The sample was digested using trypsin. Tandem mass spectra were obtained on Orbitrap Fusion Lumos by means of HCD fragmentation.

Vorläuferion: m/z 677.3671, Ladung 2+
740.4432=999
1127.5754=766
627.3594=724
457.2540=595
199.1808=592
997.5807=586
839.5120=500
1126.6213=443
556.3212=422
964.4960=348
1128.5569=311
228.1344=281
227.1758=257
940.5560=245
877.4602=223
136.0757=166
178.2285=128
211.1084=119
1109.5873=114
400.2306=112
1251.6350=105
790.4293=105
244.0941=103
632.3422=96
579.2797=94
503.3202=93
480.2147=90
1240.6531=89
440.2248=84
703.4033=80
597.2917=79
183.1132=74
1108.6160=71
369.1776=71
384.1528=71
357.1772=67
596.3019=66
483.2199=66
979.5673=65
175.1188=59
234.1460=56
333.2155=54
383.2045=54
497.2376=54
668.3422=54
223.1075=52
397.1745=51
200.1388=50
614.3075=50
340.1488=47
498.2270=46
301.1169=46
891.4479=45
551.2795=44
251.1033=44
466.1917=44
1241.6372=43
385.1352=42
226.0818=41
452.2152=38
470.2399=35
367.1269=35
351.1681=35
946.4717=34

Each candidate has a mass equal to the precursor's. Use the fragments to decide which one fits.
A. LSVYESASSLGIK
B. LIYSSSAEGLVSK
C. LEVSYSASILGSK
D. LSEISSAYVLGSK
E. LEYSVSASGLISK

B

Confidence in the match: very strong, 99%
Annotation: 1127.5754: y11 | 199.1808: a2 | 964.4960: y10 | 227.1758: b2 | 877.4602: y9 | 136.0757: imm(Y) | 790.4293: y8 | 503.3202: y5 | 1240.6531: y12 | 703.4033: y7 | 234.1460: y2 | 333.2155: y3 | 946.4717: y10-H2O